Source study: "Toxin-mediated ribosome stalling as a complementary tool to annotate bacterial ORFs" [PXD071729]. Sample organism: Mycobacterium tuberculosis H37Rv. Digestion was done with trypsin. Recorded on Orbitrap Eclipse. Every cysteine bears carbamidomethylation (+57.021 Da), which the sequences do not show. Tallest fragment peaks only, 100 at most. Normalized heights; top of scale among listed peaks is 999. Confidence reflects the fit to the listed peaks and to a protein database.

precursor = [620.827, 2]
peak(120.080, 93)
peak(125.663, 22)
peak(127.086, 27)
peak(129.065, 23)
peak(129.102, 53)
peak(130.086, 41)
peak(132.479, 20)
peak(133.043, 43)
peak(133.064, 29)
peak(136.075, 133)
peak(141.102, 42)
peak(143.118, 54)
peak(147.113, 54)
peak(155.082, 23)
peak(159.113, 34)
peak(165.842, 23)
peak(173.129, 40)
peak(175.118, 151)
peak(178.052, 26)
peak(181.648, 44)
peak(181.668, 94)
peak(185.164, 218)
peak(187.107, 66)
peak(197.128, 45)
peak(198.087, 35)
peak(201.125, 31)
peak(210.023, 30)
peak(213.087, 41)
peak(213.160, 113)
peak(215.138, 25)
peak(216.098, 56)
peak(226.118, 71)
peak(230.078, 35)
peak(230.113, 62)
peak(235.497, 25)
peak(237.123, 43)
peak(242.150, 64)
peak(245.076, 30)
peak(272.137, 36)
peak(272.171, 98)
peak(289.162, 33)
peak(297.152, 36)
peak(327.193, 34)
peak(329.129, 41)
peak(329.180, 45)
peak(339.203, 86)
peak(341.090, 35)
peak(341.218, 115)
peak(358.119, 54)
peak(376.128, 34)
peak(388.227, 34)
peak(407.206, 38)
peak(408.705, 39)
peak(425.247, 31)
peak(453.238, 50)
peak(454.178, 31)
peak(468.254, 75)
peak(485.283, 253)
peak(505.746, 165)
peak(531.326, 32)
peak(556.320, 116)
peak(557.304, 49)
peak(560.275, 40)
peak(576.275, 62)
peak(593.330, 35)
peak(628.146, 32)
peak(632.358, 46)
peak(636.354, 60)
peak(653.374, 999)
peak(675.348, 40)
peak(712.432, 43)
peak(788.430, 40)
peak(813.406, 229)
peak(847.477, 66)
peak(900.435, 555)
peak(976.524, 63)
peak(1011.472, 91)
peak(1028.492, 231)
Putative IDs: {"VLQSCPAPVNR": 0.99}
PTMs: only the fixed ones
Calculated monoisotopic mass: 1239.6394 Da
Matched intensity: 62%
Bonds covered: 9 of 10
From protein: Ribose-phosphate pyrophosphokinase (prs, P9WKE3)
Measured neutral mass: 1239.639 Da
Peptide ends: one end was not made by the enzyme
Stretches of unproven order: V1-L2
Fragment matches: 653.374 (y6) | 900.435 (y8) | 485.283 (y4) | 1028.492 (y9) | 813.406 (y7) | 185.164 (a2) | 505.746 (y9-18^2) | 175.118 (y1) | 556.320 (y5) | 341.218 (b3) | 213.160 (b2) | 1011.472 (y9-17) | 468.254 (y4-17) | 242.150 (int(LQ)) | 216.098 (int(QS)) | 358.119 (int(QSC-18)) | 197.128 (int(PV)) | 329.180 (int(LQS)) | 133.043 (Imm-C(cam)) | 329.129 (int(CPA)) | 407.206 (y7^2) | 272.137 (y2-17) | 198.087 (int(QS-18)) | 376.128 (int(QSC)) | 327.193 (y6^2) | 388.227 (y3) | 289.162 (y2)